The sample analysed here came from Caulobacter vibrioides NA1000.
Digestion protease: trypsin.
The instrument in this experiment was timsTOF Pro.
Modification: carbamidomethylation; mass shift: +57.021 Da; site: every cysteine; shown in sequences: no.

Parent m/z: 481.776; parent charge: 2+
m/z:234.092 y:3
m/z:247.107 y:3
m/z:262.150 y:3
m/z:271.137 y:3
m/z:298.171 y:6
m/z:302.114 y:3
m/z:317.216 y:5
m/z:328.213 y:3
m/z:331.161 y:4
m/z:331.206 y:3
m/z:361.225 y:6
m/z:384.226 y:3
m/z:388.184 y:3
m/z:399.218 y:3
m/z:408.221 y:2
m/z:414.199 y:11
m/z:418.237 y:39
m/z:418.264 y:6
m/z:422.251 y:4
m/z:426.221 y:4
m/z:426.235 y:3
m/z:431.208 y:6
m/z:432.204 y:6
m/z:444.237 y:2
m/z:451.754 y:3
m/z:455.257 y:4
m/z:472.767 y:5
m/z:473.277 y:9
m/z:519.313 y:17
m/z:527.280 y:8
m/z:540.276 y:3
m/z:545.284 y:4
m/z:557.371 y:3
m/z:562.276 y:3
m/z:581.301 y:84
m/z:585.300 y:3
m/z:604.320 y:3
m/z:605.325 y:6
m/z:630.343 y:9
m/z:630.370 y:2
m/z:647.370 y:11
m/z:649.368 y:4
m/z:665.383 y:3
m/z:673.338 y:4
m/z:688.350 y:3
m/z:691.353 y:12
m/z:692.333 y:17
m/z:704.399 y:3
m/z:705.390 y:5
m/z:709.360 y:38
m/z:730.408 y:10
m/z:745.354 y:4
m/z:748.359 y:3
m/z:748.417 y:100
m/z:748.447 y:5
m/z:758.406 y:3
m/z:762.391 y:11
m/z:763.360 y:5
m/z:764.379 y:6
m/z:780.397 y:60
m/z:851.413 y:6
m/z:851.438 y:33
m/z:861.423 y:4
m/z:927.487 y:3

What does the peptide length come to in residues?
A total of 9 residues.

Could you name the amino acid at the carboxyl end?
The residue is lysine (K).

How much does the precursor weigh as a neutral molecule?
The expression (m/z − 1.00728) × 2 evaluates to 961.537 Da.

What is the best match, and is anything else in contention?
1. TITQTTIGK	0.99

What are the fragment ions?
317.22: y3, 331.16: internal TQT, 418.26: y4, 422.25: y8-H2O²⁺, 426.24: b4-H2O, 432.20: internal TQTT, 472.77: parent-H2O²⁺, 519.31: y5, 527.28: b5-H2O, 630.34: y6-NH3, 647.37: y6, 730.41: y7-H2O, 748.42: y7

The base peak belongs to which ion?
The signal at m/z 748.417 is annotated y7: the last 7 residues (TQTTIGK), charge 1+.

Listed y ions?
y3, y4, y5, y6 and y7.

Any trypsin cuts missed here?
None present.